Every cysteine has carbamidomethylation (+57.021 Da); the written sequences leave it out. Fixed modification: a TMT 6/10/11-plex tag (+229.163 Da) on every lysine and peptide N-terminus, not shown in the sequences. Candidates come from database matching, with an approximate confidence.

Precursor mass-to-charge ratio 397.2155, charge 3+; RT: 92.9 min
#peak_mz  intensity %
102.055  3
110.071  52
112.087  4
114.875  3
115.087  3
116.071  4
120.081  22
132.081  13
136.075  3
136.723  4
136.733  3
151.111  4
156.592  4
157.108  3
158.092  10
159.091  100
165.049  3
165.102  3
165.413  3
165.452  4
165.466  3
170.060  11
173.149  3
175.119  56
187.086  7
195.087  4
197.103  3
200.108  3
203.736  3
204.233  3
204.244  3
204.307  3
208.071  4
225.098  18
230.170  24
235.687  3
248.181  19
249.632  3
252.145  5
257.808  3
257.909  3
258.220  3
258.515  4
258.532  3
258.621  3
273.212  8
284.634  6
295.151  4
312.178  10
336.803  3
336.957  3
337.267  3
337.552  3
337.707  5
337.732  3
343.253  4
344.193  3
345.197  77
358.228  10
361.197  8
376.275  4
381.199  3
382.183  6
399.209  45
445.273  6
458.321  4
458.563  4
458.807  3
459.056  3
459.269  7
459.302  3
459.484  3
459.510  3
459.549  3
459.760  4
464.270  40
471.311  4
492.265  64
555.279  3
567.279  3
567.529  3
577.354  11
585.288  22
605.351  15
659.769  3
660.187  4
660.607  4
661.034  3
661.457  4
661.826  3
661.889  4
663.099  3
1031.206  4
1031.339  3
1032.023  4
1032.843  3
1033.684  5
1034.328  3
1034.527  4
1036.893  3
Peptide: DFLWSHR (98%)
Chemical formula: C53[13C]4H81N14[15N]O13
Monoisotopic mass: 1188.6243 Da
Error: +0.3 ppm
Intensity explained: 66%
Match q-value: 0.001
Source protein: Phosphatidylinositol 4,5-bisphosphate 3-kinase catalytic subunit alpha isoform (Pik3ca, P42337)
Protein's organism: Mus musculus
Fragment ions: 110.071: H immonium | 112.087: R-NH3 immonium | 120.081: F immonium | 156.592: y2++ | 157.108: y1-H2O+ | 158.092: y1-NH3+ | 159.091: W immonium | 175.119: y1+ | 197.103: int. SH-CO | 200.108: y3++ | 225.098: int. SH | 230.170: tag ion | 284.634: y4-NH3++ | 295.151: y2-NH3+ | 312.178: y2+ | 345.197: b1+ | 381.199: y3-H2O+ | 382.183: y3-NH3+ | 399.209: y3+ | 464.270: a2+ | 492.265: b2+ | 567.279: y4-H2O+ | 577.354: a3+ | 585.288: y4+ | 605.351: b3+

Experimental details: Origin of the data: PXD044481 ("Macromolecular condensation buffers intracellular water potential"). Sampled organism(s): Mus musculus. Conditions of this sample: material: primary lung fibroblasts; tmt channels: control, hypoosmotic, hyperosmotic, low temperature, high temperature (duplicates) mixed in one run. The peptides come from proteins digested with trypsin. Run on Q Exactive, fragmented with HCD.